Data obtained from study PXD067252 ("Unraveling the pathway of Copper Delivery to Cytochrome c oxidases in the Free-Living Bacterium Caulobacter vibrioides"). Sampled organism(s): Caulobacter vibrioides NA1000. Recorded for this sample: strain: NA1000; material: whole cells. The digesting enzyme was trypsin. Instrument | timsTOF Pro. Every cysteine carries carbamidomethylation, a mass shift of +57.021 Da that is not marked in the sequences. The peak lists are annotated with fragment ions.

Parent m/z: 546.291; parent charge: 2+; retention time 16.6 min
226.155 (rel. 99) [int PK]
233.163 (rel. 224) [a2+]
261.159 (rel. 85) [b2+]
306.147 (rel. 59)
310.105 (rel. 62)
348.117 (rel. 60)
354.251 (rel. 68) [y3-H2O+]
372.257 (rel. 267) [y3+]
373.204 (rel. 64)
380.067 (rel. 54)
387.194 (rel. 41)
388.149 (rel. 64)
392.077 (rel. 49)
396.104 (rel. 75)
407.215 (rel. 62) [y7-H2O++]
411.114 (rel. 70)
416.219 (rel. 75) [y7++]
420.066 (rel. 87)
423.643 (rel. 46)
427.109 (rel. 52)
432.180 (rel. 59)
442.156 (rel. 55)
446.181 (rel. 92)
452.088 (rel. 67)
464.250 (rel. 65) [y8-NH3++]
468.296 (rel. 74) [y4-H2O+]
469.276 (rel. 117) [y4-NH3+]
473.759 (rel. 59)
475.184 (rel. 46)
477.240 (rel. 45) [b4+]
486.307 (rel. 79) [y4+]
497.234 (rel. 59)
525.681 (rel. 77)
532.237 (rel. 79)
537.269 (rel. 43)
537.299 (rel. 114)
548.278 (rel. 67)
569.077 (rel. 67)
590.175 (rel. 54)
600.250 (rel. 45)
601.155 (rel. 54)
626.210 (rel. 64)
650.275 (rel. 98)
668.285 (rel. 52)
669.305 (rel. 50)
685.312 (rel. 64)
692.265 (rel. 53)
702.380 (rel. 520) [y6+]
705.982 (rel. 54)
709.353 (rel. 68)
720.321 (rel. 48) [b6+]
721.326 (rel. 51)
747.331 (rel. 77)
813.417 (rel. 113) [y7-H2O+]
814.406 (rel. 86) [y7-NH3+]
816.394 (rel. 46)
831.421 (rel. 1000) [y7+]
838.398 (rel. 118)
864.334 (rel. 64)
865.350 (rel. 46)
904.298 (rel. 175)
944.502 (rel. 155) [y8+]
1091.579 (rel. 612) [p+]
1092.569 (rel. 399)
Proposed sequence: FLESENPKK
Posterior probability: 0.99
Runners-up: n/a
Mods: none
Formula: C49H78N12O16
Explained intensity: 54%
Protein: ATP-dependent Clp protease proteolytic subunit (clpP, B8GX16)
Protein positions: 58-66
Organism: Caulobacter vibrioides
Peptide ends: one end was not made by the enzyme
Order not fixed by the main ion series: P7-K9